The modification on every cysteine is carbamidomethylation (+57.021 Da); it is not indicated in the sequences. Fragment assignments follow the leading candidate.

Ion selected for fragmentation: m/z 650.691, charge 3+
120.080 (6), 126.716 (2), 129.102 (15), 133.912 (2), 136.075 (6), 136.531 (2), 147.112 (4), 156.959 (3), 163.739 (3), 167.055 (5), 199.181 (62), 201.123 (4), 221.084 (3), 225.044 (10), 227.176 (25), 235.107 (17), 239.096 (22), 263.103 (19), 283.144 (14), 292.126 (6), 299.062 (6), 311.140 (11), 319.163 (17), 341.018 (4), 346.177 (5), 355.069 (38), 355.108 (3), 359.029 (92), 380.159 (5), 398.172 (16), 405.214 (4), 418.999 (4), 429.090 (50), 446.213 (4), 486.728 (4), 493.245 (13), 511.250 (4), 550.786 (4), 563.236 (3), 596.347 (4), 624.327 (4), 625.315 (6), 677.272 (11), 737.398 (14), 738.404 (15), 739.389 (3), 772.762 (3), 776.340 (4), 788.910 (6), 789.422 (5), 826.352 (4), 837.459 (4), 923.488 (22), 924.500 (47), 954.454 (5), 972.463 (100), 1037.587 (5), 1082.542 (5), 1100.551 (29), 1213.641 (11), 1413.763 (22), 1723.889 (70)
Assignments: 147.112 is y1 | 319.163 is y3 | 563.236 is y5 | 677.272 is y6 | 776.340 is y7 | 972.463 is y9 | 486.728 is y9++ | 1100.551 is y10 | 550.786 is y10++ | 1213.641 is y11 | 1413.763 is y13 | 788.910 is y14++ | 1723.889 is y15 | 227.176 is b2 | 624.327 is b5 | 129.102 is y1-H2O | 380.159 is y7-NH3++ | 954.454 is y9-H2O | 1082.542 is y10-H2O | 199.181 is a2 | 596.347 is a5 | 201.123 is int. SL | 283.144 is int. FY-CO | 311.140 is int. FY | 398.172 is int. FYS | 120.080 is Imm-F | 136.075 is Imm-Y
Best candidate: IIFYSLIKPVVNEDGDK 99%
Modified residues: none
Intensity explained: 51%
Cleavages seen: 12 of 16
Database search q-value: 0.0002

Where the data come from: Species listed for the study: Spodoptera frugiperda and Trichoplusia ni. Experimental condition: strain: High Five; material: cells; extract: tryptic peptides, high pH reversed-phase prefractionated; method: MaxQuant Andromeda peak list, HCD FTMS. Protease used: trypsin. The peak lists were processed by MaxQuant, which moves fragments of known charge to their 1+ m/z.